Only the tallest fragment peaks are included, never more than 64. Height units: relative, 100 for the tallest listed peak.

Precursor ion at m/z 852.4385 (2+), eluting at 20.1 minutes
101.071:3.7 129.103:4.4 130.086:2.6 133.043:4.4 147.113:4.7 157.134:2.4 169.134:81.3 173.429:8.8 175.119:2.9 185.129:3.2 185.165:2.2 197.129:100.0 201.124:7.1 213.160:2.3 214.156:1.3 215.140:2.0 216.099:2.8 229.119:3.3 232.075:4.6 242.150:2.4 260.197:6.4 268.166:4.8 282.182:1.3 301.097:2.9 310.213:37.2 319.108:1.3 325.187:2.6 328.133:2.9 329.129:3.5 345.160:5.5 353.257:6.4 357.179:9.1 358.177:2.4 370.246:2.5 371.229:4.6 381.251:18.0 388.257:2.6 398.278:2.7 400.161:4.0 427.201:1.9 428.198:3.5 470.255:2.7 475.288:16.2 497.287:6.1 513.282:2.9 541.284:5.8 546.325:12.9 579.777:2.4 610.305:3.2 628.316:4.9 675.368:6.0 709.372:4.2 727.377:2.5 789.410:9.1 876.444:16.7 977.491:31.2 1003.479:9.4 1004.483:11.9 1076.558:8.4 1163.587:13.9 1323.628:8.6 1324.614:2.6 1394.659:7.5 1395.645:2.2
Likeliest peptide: PVIAC[Carbamidomethyl]SVTSNEASQLK
Confidence: near certain
Calculated monoisotopic mass: 1702.8560 Da
Intensity explained: 83%
Cleavages seen: 14 of 15
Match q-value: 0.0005
Peak assignments:
y1: 147.113
y2: 260.197
y3: 388.257
y4: 475.288
y5: 546.325
y6: 675.368
y7: 789.410
y8: 876.444
y9: 977.491
y10: 1076.558
y11: 1163.587
y12: 1323.628
y13: 1394.659
b2: 197.129
b3: 310.213
b4: 381.251
b5: 541.284
b6: 628.316
b7: 727.377
y1-H2O: 129.103
y1-NH3: 130.086
y3-H2O: 370.246
y3-NH3: 371.229
b6-H2O: 610.305
b7-H2O: 709.372
a2: 169.134
a4: 353.257
a5: 513.282
internal IA-CO: 157.134
internal IA: 185.129
internal VI-CO: 185.165
internal VT: 201.124
internal VI: 213.160
internal QL-CO: 214.156
internal SQ: 216.099
internal AC[Carbamidomethyl]: 232.075
internal QL: 242.150
internal AC[Carbamidomethyl]S-H2O: 301.097
internal AC[Carbamidomethyl]S: 319.108
internal IAC[Carbamidomethyl]: 345.160
imm. Q: 101.071
imm. C(cam): 133.043

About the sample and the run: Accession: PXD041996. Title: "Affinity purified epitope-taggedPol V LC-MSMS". The material is from Arabidopsis thaliana. Anti-FLAG affinity purification of Pol V from T87 cells, anion exchange, filter-aided urea/IAA processing, trypsin digestion; C18 nanoLC 60 min gradient, Q Exactive data-dependent top 10 HCD. The sample: strain: T87 cell line; material: cultured cells; genotype: stably expressing 3xFLAG-10xHis-NRPE1 and GFP; extract: anti-FLAG affinity purified Pol V complex; medium: JPL3 medium. Proteins were subjected to digestion with trypsin. Instrument and fragmentation method: Q Exactive, HCD.